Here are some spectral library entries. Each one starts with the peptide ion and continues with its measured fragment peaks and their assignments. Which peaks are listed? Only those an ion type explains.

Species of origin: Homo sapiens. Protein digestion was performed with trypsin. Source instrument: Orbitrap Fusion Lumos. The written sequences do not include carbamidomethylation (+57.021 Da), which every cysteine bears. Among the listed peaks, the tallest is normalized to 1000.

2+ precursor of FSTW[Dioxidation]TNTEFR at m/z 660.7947
120.080=1000 [immonium F],158.092=37 [y1-NH3],159.091=43 [immonium W],171.076=39 [internal-ST-H2O],175.118=237 [y1],189.085=40 [internal-ST],
207.112=403 [a2],217.096=153 [b2-H2O],235.107=164 [b2],292.130=67 [internal-TW[Dioxidation]-CO],318.143=84 [b3-H2O],320.124=110 [internal-TW[Dioxidation]],
322.186=346 [y2],433.218=51 [y3-H2O],451.228=135 [y3],484.219=40 [y7-H2O²⁺],534.739=54 [y8-H2O²⁺],552.277=217 [y4],
649.291=96 [y5-NH3],666.320=407 [y5],750.345=75 [y6-NH3],767.367=831 [y6],968.409=309 [y7-NH3],985.434=443 [y7],
1068.477=50 [y8-H2O],1069.458=56 [y8-NH3],1086.481=711 [y8],1155.500=95 [y9-H2O],1173.510=420 [y9]
Match probability: 0.90

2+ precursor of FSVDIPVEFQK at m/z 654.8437
120.080=508 [immonium F],129.102=125 [y1-H2O],147.112=165 [y1],169.096=77 [internal-SV-H2O],187.107=84 [internal-SV],197.128=88 [internal-PV],
207.112=248 [a2],217.098=106 [b2-H2O],235.108=199 [b2],302.134=171 [internal-SVD],326.167=153 [internal-DIP],422.238=115 [y3],
449.202=245 [b4],551.280=161 [y4],747.403=1000 [y6],860.477=133 [y7],975.510=200 [y8],1074.576=173 [y9],
1161.607=126 [y10]
Match probability: 0.99

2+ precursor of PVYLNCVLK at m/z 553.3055
129.102=85 [y1-H2O],130.085=45 [y1-NH3],136.075=104 [immonium Y],147.112=106 [y1],169.133=1000 [a2],197.128=314 [b2],
260.197=98 [y2],360.192=82 [b3],633.339=105 [y5],746.420=128 [y6],909.485=575 [y7],1008.549=139 [y8]
Match probability: 0.99